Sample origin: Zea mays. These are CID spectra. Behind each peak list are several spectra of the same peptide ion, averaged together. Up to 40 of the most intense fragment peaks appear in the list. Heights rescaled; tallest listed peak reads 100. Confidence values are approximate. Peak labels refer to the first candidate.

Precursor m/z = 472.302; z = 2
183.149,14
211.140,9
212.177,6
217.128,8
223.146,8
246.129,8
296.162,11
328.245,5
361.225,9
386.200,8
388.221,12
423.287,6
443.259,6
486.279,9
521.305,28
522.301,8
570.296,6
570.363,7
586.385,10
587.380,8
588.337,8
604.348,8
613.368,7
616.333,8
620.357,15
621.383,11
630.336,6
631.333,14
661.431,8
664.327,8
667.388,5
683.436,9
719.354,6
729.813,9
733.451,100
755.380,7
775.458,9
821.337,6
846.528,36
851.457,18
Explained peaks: [(521.305, "y4"), (620.357, "y5"), (733.451, "y6"), (846.528, "y7"), (211.140, "b2"), (423.287, "b4"), (570.363, "b5"), (683.436, "b6"), (183.149, "a2"), (522.301, "y4 isotope")]
Best candidate: PLLVFINK [0.99]
Modified residues: none; Calculated mass: 942.5902 Da; Residues the ladder does not order: N7-K8